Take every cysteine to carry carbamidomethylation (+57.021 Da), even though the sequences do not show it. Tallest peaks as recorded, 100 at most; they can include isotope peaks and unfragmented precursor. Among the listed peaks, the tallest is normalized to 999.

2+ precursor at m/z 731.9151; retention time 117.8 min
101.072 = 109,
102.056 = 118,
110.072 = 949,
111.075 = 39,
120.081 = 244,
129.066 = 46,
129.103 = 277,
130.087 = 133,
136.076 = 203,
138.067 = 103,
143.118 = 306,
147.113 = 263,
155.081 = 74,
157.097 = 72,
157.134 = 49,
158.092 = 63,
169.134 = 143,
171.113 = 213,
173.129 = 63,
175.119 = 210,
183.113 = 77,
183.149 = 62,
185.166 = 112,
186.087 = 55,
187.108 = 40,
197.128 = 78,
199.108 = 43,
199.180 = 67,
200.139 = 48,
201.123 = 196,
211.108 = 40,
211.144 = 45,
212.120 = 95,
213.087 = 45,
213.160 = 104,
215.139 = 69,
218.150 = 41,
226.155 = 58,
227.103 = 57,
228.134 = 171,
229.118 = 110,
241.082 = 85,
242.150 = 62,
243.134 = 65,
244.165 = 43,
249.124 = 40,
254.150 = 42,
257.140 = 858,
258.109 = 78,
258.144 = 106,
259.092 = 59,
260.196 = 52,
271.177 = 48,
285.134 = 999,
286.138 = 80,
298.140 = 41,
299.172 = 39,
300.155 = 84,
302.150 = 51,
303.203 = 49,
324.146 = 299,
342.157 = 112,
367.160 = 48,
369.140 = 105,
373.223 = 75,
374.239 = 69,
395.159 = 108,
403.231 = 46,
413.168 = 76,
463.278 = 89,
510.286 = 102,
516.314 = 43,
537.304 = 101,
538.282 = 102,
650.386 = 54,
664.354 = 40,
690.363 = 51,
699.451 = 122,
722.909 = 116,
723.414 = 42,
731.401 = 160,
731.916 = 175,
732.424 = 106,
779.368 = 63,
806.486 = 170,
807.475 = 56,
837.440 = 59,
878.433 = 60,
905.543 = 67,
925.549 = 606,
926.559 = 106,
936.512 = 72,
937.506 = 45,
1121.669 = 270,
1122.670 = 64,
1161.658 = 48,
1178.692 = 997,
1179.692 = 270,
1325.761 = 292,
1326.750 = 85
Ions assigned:
175.12,y1
699.45,y6
925.55,y8
463.28,y8++
1121.67,y10
1178.69,y11
1325.76,y12
285.13,b2
342.16,b3
538.28,b5
158.09,y1-NH3
271.18,y2-NH3
1161.66,y11-NH3
324.15,b3-H2O
257.14,a2
510.29,a5
722.91,p-H2O++
731.92,p++
155.08,int. GP
169.13,int. PV-CO
185.17,int. LV-CO
197.13,int. PV
199.11,int. PE-CO
200.14,int. VQ-CO
213.16,int. LV
227.10,int. PE
228.13,int. VQ
242.15,int. QI
254.15,int. GPV
298.14,int. PEA
302.15,int. FGP
101.07,Imm-Q
102.06,Imm-E
110.07,Imm-H
120.08,Imm-F
111.08,Imm-H isotope
258.14,a2 isotope
286.14,b2 isotope
723.41,p-H2O++ isotope
732.42,p++ isotope
926.56,y8 isotope
1122.67,y10 isotope
1179.69,y11 isotope
Suggested sequence: HFGPVPEALVQIR
Estimated confidence: secure
Mods: none; Calculated mass: 1461.8092 Da; Precursor mass error: +4.4 ppm; Explained intensity: 64%; Bond coverage: 6 of 12; Protein's organism: Caenorhabditis elegans

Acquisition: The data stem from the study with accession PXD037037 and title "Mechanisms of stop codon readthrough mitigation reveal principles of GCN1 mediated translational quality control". Species in the dataset: Caenorhabditis elegans and Homo sapiens. Proteins were digested with trypsin. Run on Q Exactive HF, fragmented with HCD.